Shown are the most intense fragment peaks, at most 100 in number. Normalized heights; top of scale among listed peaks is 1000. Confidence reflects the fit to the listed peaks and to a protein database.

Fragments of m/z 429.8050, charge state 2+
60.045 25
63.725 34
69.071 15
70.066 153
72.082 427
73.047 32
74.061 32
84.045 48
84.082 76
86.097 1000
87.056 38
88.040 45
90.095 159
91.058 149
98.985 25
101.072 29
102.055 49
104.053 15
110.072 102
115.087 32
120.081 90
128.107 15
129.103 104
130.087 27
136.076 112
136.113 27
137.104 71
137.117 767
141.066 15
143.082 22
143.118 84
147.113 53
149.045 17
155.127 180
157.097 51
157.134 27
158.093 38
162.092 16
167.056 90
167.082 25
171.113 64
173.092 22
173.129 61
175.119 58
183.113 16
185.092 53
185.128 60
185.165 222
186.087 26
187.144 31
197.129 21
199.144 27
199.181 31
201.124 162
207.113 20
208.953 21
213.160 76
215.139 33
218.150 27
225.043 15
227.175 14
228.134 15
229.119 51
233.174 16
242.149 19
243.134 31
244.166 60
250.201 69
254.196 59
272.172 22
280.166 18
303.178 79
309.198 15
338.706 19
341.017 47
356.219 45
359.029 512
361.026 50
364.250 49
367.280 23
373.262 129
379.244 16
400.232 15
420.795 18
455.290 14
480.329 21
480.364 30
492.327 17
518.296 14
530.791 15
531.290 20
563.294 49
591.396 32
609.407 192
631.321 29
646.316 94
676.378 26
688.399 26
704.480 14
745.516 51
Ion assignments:
ion	m/z
imm. V	72.082
imm. E-18	84.045
imm. L/I	86.097
imm. E	102.055
y1-18	137.117
y1	155.127
b2-17	233.174
b2	250.201
y2	254.196
int. ELL	356.219
y3	367.280
y6^2+	373.262
b3	379.244
p-18^2+	420.795
int. ELLV	455.290
y4	480.364
b4	492.327
y5-18	591.396
y5	609.407
b6	704.480
y6	745.516
Assignment: LK(+8)ELLVK(+8), high
Modifications: a heavy SILAC label on K2 and a heavy SILAC label on K7
Chemical formula: C28[13C]12H75N5[15N]4O10
Monoisotopic mass: 857.5921 Da
Matched intensity: 43%
From protein: Negative elongation factor B (NELF-B, Q9Y113)
Protein positions: 102-108
Protein's organism: Drosophila melanogaster
Measured neutral mass: 857.595 Da

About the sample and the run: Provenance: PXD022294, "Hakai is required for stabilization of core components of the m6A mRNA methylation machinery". The sample under study is from Drosophila melanogaster. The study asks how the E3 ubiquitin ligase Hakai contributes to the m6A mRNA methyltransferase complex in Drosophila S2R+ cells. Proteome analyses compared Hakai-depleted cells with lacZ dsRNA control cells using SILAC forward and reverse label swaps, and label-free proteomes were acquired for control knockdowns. Experimental condition: strain: S2R+; material: cells; silac mix: Hakai knockdown (heavy) vs lacZ control knockdown (light), forward. The peptides come from proteins digested with trypsin. Mass spectrometer: Q Exactive Plus. Fragmentation method: HCD.